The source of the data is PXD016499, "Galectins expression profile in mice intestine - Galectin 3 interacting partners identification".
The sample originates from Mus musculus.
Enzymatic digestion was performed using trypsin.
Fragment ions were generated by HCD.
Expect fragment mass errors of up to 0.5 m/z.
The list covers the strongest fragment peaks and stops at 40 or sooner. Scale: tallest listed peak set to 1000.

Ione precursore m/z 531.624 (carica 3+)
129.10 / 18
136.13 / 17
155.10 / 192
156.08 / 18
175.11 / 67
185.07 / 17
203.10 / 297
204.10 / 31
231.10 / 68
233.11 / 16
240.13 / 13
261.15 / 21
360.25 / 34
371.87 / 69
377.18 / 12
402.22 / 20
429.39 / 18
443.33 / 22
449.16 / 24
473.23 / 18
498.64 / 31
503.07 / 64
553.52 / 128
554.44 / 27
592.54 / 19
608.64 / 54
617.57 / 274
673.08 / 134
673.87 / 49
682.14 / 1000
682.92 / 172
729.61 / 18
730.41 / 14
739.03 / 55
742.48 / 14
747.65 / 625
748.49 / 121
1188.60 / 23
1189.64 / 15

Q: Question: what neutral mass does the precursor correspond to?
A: Evaluating 3 × (m/z − 1.00728) gives 1591.850 Da.

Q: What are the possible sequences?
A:
1) VMEQTFDRLIGKR: 99%

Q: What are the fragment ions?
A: y1 = 175.11; a2 = 203.10; b2 = 231.10; y6 2+ = 371.87; y12 3+ = 498.64; y8 2+ = 503.07; y9 2+ = 553.52; y10 2+ or b10 2+ = 617.57; y11-H2O 2+ = 673.08; y11 2+ = 682.14; y6 = 742.48; y12 2+ = 747.65

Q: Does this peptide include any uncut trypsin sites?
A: 2 found, after R8 and K12.